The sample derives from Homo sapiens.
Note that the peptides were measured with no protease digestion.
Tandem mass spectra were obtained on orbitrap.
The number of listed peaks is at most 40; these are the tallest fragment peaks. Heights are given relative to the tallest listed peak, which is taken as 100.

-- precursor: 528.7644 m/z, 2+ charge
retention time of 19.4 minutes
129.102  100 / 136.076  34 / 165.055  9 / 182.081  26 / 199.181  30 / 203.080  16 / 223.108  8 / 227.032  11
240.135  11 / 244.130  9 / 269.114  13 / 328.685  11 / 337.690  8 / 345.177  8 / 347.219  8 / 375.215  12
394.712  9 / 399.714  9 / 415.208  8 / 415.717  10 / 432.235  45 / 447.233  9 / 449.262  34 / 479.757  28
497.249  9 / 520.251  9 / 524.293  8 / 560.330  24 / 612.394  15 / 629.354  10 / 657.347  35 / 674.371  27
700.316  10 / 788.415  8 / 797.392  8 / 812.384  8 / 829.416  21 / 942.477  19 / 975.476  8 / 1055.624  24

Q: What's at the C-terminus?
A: Y, that is, tyrosine.

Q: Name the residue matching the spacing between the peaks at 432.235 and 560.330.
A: The peaks are 128.095 apart, matching lysine (K) with residue mass 128.095.

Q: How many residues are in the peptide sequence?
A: Residue count: 9.

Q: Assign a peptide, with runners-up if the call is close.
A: RAFGKNNSY [99%]

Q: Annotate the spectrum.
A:
136.076 → imm. Y
182.081 → y1
269.114 → y2
328.685 → b6-H2O++
337.690 → b6++
347.219 → a3
375.215 → b3
394.712 → b7++
415.208 → b4-NH3
432.235 → b4
447.233 → internal-FGKN
520.251 → precursor-NH3++
560.330 → b5
657.347 → b6-NH3
674.371 → b6
788.415 → b7

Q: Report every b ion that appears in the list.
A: b3, b4, b5, b6 and b7.

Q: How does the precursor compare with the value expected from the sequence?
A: The calculated value is m/z 528.7647, and the resulting error is -0.6 ppm.

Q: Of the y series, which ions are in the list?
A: y1 and y2.

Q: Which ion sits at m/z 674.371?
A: Ion b6 is the peak at m/z 674.371: the first 6 residues (RAFGKN), charge 1+.